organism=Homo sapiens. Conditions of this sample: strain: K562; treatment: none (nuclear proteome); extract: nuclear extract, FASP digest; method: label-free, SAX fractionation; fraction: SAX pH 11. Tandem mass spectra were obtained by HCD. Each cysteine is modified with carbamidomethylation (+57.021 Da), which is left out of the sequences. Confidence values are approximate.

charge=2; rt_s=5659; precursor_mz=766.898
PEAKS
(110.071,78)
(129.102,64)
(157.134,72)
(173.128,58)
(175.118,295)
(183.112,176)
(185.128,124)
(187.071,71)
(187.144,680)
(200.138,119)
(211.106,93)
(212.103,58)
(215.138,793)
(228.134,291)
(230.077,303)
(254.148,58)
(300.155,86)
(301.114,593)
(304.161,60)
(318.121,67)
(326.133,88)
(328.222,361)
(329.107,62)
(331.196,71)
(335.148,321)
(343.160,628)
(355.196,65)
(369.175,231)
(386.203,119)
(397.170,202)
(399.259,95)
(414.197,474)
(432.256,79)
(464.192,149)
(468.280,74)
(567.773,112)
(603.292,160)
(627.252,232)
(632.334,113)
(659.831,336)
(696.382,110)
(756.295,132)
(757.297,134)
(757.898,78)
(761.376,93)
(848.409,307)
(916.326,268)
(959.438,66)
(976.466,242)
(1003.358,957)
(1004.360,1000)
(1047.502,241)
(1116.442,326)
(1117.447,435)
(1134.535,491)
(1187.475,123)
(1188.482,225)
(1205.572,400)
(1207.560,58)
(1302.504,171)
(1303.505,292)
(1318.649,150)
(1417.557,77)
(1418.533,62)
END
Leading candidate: TLLASAQSEAEKER
Certainty: 0.99
Calculated monoisotopic mass: 1531.7842 Da | Intensity explained: 36% | Backbone bonds with an ion: 11 of 13 | Source protein: U5 small nuclear ribonucleoprotein 200 kDa helicase (SNRNP200, O75643) | Residues the ladder does not order: T1-L2, A10-E11
Peaks accounted for: 175.118 -> y(1); 304.161 -> y(2); 432.256 -> y(3); 632.334 -> y(5); 761.376 -> y(6); 848.409 -> y(7); 976.466 -> y(8); 1047.502 -> y(9); 1134.535 -> y(10); 567.773 -> y(10) 2+; 1205.572 -> y(11); 603.292 -> y(11) 2+; 1318.649 -> y(12); 659.831 -> y(12) 2+; 215.138 -> b(2); 328.222 -> b(3); 399.259 -> b(4); 959.438 -> y(8)-NH3; 468.280 -> b(5)-H2O; 187.144 -> a(2); 757.898 -> prec-H2O 2+